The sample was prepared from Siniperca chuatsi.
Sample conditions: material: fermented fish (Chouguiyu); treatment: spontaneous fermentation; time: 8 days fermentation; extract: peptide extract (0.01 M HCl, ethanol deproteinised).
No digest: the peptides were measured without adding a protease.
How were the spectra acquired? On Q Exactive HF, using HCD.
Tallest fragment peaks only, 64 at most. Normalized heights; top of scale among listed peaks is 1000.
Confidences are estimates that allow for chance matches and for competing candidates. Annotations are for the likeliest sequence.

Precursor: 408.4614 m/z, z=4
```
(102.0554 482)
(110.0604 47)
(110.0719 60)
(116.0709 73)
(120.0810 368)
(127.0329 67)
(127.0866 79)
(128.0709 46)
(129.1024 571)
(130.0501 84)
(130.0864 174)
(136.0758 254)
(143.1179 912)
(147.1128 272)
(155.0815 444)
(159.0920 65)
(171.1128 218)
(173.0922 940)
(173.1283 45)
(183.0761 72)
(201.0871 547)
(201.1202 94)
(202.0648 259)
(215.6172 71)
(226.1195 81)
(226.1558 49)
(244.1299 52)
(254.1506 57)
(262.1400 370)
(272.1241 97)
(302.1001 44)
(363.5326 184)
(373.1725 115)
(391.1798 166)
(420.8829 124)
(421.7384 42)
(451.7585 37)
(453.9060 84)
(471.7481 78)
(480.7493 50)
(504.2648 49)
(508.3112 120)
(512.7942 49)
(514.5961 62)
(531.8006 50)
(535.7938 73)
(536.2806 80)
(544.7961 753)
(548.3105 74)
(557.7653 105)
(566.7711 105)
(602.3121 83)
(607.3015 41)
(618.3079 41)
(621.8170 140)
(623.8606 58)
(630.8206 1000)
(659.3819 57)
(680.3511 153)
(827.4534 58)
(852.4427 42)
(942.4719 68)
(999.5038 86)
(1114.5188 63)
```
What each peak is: y10 2+ (630.8206), a2 (173.0922), internal AV-CO (143.1179), y8 2+ (544.7961), y1-H2O (129.1024), b2 (201.0871), imm. E (102.0554), y2 (262.1400), y1 (147.1128), internal AV (171.1128), y8 3+ (363.5326), y1-NH3 (130.0864), y3 (391.1798), y11 2+ (680.3511), y10-H2O 2+ (621.8170), y10 3+ (420.8829), y3-H2O (373.1725), b3 (272.1241), y11 3+ (453.9060), y9 2+ (602.3121), y8-NH3 2+ (536.2806), y8-H2O 2+ (535.7938), b2-H2O (183.0761), imm. W (159.0920), a3 (244.1299), y4 (504.2648), y5 (618.3079), y7 2+ (451.7585)
Assignment: AEAVGDWRKNIEDK
Reliability: high, 99%
Modifications: none
Calculated monoisotopic mass: 1629.8111 Da
Source protein: Troponin I (B9VJM2)
Position in protein: 148-161
Order not fixed by the main ion series: A1-E2, R8-K9